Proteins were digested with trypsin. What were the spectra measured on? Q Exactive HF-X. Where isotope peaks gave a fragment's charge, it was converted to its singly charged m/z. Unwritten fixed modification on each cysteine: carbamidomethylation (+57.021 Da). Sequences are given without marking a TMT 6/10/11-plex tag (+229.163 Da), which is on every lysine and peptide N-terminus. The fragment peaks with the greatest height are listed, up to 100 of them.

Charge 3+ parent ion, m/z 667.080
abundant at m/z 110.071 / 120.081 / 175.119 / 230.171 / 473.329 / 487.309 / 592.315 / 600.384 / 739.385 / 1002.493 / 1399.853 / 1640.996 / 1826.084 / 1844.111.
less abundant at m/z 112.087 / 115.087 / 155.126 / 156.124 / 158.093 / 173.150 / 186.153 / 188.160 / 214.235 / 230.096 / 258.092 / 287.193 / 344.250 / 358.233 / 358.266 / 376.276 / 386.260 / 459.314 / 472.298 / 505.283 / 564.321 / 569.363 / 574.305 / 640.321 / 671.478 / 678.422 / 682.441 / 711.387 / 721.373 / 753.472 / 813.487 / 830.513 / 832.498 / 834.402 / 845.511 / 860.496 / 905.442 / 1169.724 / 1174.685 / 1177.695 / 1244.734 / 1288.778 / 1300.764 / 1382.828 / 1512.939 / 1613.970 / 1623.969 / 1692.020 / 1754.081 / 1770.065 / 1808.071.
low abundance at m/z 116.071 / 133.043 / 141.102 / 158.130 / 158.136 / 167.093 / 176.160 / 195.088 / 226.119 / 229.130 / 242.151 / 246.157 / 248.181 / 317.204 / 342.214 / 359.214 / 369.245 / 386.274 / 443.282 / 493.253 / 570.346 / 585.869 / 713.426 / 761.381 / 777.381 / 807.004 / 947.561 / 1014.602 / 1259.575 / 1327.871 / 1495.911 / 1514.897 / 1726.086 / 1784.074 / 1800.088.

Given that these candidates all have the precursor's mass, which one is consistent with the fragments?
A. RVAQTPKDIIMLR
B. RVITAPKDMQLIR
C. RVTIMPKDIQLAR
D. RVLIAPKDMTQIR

The answer is C. How many b and y ions match? 4 for A, 5 for B, 13 for C and 4 for D.

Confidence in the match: confident
Peak labels: cleaved tag = 230.171, y1 = 175.119, b8 = 1399.853, y5 = 600.384, b10 = 1640.996, b8-NH3 = 1382.828, b4-NH3 = 682.441, y12 = 1613.970, y1-NH3 = 158.093, b5 = 830.513, b10-NH3 = 1623.969, y9 = 1300.764, b5-NH3 = 813.487, b9 = 1512.939, b11 = 1754.081, R-NH3 immonium = 112.087, b3-NH3 = 569.363, y8 = 1169.724, y2-NH3 = 229.130, PKD internal = 570.346, y11 = 1514.897, a11 = 1726.086, b1 = 386.274, y3-NH3 = 342.214, y2 = 246.157, b9-NH3 = 1495.911